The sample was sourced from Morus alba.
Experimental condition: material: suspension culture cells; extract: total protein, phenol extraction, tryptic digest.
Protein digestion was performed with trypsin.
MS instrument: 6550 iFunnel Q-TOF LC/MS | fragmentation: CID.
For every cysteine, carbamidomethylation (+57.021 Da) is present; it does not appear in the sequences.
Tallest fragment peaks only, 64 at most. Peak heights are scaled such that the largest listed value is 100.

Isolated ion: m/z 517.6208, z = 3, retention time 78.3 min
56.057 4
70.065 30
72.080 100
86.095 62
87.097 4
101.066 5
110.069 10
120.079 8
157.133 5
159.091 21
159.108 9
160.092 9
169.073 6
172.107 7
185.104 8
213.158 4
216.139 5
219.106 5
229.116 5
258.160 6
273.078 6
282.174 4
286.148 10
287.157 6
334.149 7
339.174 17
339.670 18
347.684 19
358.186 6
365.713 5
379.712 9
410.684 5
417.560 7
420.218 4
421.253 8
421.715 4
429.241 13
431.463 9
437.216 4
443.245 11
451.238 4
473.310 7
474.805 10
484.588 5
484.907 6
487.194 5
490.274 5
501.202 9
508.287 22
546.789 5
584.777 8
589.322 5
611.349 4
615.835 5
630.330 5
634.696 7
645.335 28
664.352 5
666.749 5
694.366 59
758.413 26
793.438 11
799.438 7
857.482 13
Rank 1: IHAPPEIVWSFVR
Match confidence: fairly high
Modified residues: none; Elemental formula: C75H111N19O17; Error: +0.0 ppm; Explained intensity: 63%; Backbone bonds with an ion: 5 of 12; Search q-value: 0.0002
Fragment ions: immonium P 70.065, immonium V 72.080, immonium L/I 86.095, immonium L/I isotope 87.097, immonium H 110.069, immonium F 120.079, immonium W 159.091, internal-IV 213.158, y5-NH3 2+ 339.174, y5 2+ 347.684, b7 2+ 379.712, y3 421.253, b8 2+ 429.241, y4-H2O 490.274, y4 508.287, b11-H2O 2+ 630.330, b6 645.335, y5 694.366, b7 758.413, y6 793.438, b8 857.482